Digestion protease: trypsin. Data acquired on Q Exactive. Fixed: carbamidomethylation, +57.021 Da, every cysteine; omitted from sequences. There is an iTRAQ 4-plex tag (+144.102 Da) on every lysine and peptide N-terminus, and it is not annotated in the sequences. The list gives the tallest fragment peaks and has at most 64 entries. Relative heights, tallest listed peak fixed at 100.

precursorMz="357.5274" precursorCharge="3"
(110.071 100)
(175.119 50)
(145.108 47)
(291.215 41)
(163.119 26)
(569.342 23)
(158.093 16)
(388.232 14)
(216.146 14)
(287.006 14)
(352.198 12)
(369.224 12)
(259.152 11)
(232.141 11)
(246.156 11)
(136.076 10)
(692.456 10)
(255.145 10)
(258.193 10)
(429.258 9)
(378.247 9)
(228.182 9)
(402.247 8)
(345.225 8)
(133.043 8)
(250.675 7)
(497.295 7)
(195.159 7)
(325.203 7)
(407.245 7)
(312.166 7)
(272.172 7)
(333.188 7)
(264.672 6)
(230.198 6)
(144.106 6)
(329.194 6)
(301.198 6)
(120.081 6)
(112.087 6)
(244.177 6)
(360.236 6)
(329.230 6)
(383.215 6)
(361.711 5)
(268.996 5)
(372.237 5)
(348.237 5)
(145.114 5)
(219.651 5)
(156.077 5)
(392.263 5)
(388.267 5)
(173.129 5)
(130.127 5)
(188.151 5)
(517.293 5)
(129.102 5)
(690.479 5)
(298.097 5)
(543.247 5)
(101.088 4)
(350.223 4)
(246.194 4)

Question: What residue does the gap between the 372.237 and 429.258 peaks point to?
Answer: That is a gap of 57.021, so it matches glycine (G) (residue mass 57.021).

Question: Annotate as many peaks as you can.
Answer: 175.12 [y1], 246.16 [y2], 383.22 [y3], 543.25 [y4], 259.15 [b1], 372.24 [b2], 429.26 [b3], 158.09 [y1-NH3], 110.07 [imm H], 112.09 [imm R-NH3], 133.04 [imm C(cam)], 145.11 [tag ion]

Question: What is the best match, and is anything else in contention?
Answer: NLGVCHAR
Est. probability: 0.99
Competing matches: none

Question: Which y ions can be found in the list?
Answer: y1, y2, y3 and y4.

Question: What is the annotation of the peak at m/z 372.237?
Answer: Peak at m/z 372.237, assigned b2: the first 2 residues (NL), charge 1+.

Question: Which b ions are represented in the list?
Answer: b1, b2 and b3.